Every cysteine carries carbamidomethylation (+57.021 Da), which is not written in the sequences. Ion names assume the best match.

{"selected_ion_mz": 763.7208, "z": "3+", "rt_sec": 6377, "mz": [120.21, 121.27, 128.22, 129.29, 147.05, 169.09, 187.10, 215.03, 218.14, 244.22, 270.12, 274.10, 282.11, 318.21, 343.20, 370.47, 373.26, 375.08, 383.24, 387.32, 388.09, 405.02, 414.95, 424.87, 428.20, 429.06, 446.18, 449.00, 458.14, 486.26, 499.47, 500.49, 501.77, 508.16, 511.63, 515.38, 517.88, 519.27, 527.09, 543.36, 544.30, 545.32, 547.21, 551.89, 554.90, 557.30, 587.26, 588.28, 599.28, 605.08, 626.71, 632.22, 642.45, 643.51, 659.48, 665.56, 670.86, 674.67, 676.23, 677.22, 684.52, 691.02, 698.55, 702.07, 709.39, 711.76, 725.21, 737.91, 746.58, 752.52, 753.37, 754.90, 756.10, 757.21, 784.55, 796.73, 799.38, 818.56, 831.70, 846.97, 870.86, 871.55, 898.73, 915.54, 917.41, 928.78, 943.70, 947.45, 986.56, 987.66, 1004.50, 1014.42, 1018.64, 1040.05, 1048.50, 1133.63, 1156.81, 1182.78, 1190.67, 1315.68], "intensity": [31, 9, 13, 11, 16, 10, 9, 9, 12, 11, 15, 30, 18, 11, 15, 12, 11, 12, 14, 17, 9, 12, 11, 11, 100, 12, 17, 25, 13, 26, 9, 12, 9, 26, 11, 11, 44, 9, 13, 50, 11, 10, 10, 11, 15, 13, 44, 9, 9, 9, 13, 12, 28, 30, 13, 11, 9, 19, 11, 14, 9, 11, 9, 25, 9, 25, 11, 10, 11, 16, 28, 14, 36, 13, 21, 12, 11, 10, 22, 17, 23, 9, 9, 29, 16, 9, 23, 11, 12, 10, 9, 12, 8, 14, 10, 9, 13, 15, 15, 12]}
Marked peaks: 147.05 -> y1 | 218.14 -> y2 | 428.20 -> y4 | 543.36 -> y5 | 642.45 -> y6 | 915.54 -> y8 | 986.56 -> y9 | 1133.63 -> y10 | 1190.67 -> y11 | 702.07 -> y13(2+) | 831.70 -> y16(2+) | 274.10 -> b2 | 387.32 -> b3 | 120.21 -> Imm-F | 429.06 -> y4 iso1 | 544.30 -> y5 iso1
First choice: LCLIQMAGPDGFACLVDPLAK
Certainty: near certain
Next best: nothing close
Modified residues: only the fixed ones | Formula: C101H165N25O29S3 | Calculated monoisotopic mass: 2288.1367 Da | Precursor mass error: +1.7 ppm | Explained intensity: 26% | Backbone bonds with an ion: 13 of 20 | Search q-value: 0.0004 | Protein match: Ribonuclease D (rnd, A0A2N9AQ72) | Location: 39-59 | Protein's organism: Methylorubrum extorquens | Neutral mass: 2288.141 Da | Residues whose order the peaks leave open: L1-C2, I4-Q5, M6-G8, P9-D10, C14-L15, P18-L19

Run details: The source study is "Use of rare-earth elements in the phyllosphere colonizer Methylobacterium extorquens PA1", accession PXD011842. The sample is from Methylorubrum extorquens PA1. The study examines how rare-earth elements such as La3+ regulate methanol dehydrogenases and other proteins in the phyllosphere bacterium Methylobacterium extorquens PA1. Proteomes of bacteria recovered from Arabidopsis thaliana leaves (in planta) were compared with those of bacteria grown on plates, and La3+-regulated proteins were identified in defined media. Proteins were subjected to digestion with trypsin. Instrument used: Orbitrap Fusion. Fragmentation used: HCD. The fragment scans are low resolution (about ±0.5 m/z).